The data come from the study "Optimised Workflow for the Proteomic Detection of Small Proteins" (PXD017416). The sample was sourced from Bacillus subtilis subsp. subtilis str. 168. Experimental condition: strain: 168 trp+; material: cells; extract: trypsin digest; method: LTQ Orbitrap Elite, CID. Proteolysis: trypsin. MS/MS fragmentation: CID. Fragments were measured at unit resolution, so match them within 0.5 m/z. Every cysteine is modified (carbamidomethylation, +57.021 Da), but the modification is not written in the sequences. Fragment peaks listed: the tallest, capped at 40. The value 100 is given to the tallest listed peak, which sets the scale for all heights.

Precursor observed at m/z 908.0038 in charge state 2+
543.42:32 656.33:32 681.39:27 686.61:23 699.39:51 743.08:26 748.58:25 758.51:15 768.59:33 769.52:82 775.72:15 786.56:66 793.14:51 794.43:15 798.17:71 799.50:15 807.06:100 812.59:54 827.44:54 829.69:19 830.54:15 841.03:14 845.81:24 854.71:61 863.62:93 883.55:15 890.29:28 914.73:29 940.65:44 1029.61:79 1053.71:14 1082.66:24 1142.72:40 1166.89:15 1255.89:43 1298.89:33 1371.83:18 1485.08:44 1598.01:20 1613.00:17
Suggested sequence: FGAGNILLKPASEGTGVIA (fairly high, 90%)
Modified residues: none; Theoretical neutral mass: 1813.9938 Da; Precursor error: -0.4 ppm; Cleavages seen: 8 of 18; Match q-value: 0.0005; Source protein: Small ribosomal subunit protein uS5 (rpsE, P21467); Residues: 89-107; Organism: Bacillus subtilis; Observed mass: 1813.993 Da; Cleavage: one end was not made by the enzyme; Stretches of unproven order: F1-I6, P10-A11, S12-E13, G14-V17
Identified fragments:
b6-NH3	543.42
b7-NH3	656.33
a8	758.51
b8-H2O	768.59
b8-NH3	769.52
b8	786.56
b17++	807.06
b18++	863.62
y10-H2O	883.55
b9	914.73
y11	1029.61
b11	1082.66
y12	1142.72
y13	1255.89
b13	1298.89
b17	1613.00